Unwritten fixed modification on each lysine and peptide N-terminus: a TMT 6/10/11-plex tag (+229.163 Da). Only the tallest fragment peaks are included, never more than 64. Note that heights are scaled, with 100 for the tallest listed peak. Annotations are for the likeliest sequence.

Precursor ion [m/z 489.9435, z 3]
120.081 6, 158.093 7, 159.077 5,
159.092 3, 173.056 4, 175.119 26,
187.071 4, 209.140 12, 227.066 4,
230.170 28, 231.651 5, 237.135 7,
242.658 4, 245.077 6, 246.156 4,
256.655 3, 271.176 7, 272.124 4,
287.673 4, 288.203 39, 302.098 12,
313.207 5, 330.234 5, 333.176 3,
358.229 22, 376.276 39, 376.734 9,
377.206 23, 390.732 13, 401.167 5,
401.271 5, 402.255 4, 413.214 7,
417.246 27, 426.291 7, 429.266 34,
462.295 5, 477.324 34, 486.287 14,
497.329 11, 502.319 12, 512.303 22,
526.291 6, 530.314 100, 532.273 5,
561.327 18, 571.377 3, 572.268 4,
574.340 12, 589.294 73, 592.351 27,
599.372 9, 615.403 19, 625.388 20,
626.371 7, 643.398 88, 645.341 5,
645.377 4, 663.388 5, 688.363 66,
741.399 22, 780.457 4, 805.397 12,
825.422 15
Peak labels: 158.093: y1-NH3, 173.056: int GD, 175.119: y1, 209.140: int HV-CO, 227.066: int DE-H2O, 230.170: tag ion, 237.135: int HV, 245.077: int DE, 271.176: y2-NH3, 272.124: int VGD, 288.203: y2, 302.098: int GDE, 330.234: a1, 358.229: b1, 390.732: b5 2+, 401.167: int VGDE, 401.271: a2, 413.214: y7 2+, 417.246: y3, 429.266: b2, 502.319: a3, 512.303: b3-H2O, 526.291: b8 2+, 530.314: b3, 532.273: y4, 572.268: y5-NH3, 589.294: y5, 615.403: a4, 625.388: b4-H2O, 626.371: b4-NH3, 643.398: b4, 688.363: y6, 780.457: b5, 825.422: y7
Call: QATLHVGDEIR
Probability: 0.99
Other possibilities: none
Elemental formula: C60[13C]4H107N18[15N]O20
Monoisotopic mass: 1466.8044 Da
Backbone bonds with an ion: 10 of 10
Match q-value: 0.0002
Source protein: Peripheral plasma membrane protein CASK (CASK, Q24210)
Neutral mass: 1466.809 Da
Order not fixed by the main ion series: none

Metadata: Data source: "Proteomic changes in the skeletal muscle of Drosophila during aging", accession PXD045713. Material from Drosophila melanogaster was analysed. The sample: run type: fraction series; strain: w1118; material: thorax (skeletal muscle), male; mixed conditions: age 1 week and 8 weeks; fraction: 9. Peptides were generated by digestion with trypsin. Acquisition: HCD on Orbitrap Fusion.